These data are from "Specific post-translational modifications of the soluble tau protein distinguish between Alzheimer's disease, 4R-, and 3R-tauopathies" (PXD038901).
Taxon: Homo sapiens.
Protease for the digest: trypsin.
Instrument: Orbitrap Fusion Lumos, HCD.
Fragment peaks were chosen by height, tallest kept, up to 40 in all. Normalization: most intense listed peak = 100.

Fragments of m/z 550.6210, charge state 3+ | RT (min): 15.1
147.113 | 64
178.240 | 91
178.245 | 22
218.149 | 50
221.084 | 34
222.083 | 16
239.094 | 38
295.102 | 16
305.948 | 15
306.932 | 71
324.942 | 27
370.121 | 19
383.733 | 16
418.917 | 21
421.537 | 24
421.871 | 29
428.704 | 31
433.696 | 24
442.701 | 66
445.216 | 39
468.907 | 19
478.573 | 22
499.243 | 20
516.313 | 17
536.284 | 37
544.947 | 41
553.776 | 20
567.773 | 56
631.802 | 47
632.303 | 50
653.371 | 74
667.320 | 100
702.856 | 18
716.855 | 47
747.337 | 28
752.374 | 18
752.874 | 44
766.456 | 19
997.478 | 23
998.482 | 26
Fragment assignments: y1 (147.11), y2 (218.15), y5 (516.31), y6 (653.37), y7 (766.46), y7^2 (383.73), b7 (747.34), b8^2 (442.70), b9 (997.48), b9^2 (499.24), b10^2 (567.77), b11^2 (631.80), b12^2 (667.32), b13^2 (716.86), b14^2 (752.37), b8-H2O^2 (433.70), parent-NH3^3 (544.95), b11^2 13C (632.30), b9 13C (998.48)
Peptide call: [Carbamyl]-RGSNTTSHLHQAVAK
Probability correct: 0.30
Other contenders: none close
Observed mass: 1648.841 Da